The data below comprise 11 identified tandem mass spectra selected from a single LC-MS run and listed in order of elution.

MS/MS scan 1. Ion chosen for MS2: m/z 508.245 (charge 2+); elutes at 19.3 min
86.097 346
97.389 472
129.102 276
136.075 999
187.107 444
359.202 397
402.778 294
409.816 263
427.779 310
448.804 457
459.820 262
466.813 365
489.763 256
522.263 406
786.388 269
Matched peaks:
359.20: y3 +PSR
522.26: y4 +Y
786.39: y6 +TY
136.08: Y immonium
First choice: QTTYYPSR - 0.90

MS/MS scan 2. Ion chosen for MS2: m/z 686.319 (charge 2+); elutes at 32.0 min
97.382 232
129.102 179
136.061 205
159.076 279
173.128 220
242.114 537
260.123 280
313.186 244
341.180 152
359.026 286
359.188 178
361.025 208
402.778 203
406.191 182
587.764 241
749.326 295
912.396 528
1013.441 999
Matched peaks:
406.19: y4
749.33: y7 +DID
912.40: y8 +Y
1013.44: y9 +T
159.08: b2 +TG
260.12: b3 +T
359.19: b4 +V
129.10: y1-H2O
242.11: b3-H2O
341.18: b4-H2O
First choice: TGTVTYDIDDSGK - 0.99

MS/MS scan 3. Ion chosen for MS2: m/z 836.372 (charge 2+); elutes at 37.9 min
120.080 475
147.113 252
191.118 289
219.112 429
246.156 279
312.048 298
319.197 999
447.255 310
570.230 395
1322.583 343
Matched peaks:
147.11: y1 +K
319.20: y3 +AT
447.26: y4 +Q
1322.58: y11
219.11: b2 +FA
191.12: a2
120.08: F immonium
First choice: FAMDNEM[Oxidation]EQLQATK - 0.90

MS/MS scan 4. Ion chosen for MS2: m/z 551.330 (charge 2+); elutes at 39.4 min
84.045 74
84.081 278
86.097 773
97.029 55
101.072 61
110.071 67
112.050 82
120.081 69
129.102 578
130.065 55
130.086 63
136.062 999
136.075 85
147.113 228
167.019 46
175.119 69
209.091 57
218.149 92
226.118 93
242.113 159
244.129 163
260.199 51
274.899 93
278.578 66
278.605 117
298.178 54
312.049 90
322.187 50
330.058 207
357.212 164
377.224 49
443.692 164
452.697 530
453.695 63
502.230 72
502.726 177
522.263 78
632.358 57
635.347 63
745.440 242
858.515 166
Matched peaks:
147.11: y1 +K
218.15: y2 +A
632.36: y6
745.44: y7 +L
858.52: y8 +I
244.13: b2 +DK
357.21: b3 +I
129.10: y1-H2O
130.09: y1-NH3
226.12: b2-H2O
84.08: K-NH3 immonium
86.10: L/I immonium
First choice: DKILSDVLAK - 0.99

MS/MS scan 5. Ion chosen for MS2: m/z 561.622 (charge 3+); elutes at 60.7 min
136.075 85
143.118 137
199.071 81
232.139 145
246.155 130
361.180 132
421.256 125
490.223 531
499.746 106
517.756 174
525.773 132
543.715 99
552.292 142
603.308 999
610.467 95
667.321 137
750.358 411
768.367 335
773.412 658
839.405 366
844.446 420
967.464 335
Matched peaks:
232.14: y2 +GR
361.18: y3 +E
490.22: y4 +E
603.31: y5 +L
773.41: y7 +GI
844.45: y8 +A
421.26: b4
552.29: b5 +M
667.32: b6 +D
768.37: b7 +T
839.41: b8 +A
967.46: b10 +AG
750.36: b7-H2O
First choice: HLGLMDTAAGILEEGR - 0.99

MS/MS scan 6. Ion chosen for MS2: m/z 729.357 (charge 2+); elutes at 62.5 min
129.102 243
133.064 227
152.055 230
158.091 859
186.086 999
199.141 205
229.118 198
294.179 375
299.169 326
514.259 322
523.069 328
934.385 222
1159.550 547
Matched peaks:
294.18: y2 +FK
514.26: y4 +GY
186.09: b2 +NA
299.17: b3 +L
129.10: y1-H2O
158.09: a2
199.14: internal-VV
229.12: internal-LD
First choice: NALDNMSVVGYFK - 0.90

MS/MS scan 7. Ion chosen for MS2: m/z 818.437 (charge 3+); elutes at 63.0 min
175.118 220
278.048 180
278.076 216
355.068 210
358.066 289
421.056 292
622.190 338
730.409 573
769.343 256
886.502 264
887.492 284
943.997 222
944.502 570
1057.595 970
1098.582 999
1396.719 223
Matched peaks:
175.12: y1 +R
730.41: y6
886.50: y8 +GV
1098.58: y10 +PD
1396.72: y13 +PSN
944.00: y17^2
944.50: b8
1057.60: b9 +L
First choice: IEVKPDVYLPSNPDGVVIDIDR - 0.90

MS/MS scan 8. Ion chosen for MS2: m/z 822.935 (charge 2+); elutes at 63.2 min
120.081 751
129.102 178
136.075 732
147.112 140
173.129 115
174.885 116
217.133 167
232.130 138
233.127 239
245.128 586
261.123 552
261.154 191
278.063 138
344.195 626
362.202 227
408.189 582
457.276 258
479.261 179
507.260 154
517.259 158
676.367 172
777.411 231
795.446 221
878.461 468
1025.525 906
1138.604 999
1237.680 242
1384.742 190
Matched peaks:
147.11: y1 +K
261.15: y2 +N
362.20: y3 +T
676.37: y6 +SQV
777.41: y7 +T
878.46: y8 +T
1025.53: y9 +F
1138.60: y10 +L
1237.68: y11 +V
261.12: b2 +YP
408.19: b3 +F
507.26: b4 +V
1384.74: b12
129.10: y1-H2O
344.20: y3-H2O
233.13: a2
479.26: a4
217.13: internal-PF-CO
245.13: internal-PF
120.08: F immonium
136.08: Y immonium
First choice: YPFVLFTTSQVTNK - 0.99

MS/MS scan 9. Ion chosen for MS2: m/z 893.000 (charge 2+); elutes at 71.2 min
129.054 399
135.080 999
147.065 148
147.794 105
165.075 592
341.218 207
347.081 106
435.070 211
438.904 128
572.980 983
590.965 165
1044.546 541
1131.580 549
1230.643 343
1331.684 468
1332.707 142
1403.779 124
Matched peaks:
1044.55: y9
1131.58: y10 +S
1230.64: y11 +V
1331.68: y12 +T
341.22: b3 +ILN
First choice: ILNITVSPASLFEQPR - 0.90

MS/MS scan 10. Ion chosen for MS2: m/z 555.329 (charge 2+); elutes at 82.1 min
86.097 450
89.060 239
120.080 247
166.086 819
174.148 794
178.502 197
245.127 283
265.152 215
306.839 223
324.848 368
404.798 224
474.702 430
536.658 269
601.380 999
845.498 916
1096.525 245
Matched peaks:
166.09: y1 +F
265.15: y2 +V
601.38: b5
845.50: b7 +PF
245.13: internal-PF
86.10: L/I immonium
120.08: F immonium
First choice: RAFLIPFVF - 0.90

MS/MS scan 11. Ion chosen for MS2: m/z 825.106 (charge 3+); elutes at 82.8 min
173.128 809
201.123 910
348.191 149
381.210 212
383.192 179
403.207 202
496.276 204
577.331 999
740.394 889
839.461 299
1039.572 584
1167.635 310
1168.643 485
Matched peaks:
381.21: y3 +AYK
577.33: y5 +PV
740.39: y6 +Y
839.46: y7 +V
1039.57: y9 +SL
1167.64: y10 +Q
201.12: b2 +TV
348.19: b3 +F
173.13: a2
First choice: TVFPYETLNQIQSLVYPVAYK - 0.90

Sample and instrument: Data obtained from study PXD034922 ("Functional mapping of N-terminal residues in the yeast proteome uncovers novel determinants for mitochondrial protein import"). The sample material stems from Saccharomyces cerevisiae. Sample details: strain: BY4741; material: cells; genotype: MAK3-protein A tagged; treatment: bait Mak3p (NatC); extract: IgG affinity purification of translating ribosomes (sel-TRAP). Proteins were subjected to digestion with trypsin. Fragmentation by HCD; spectra measured on Q Exactive.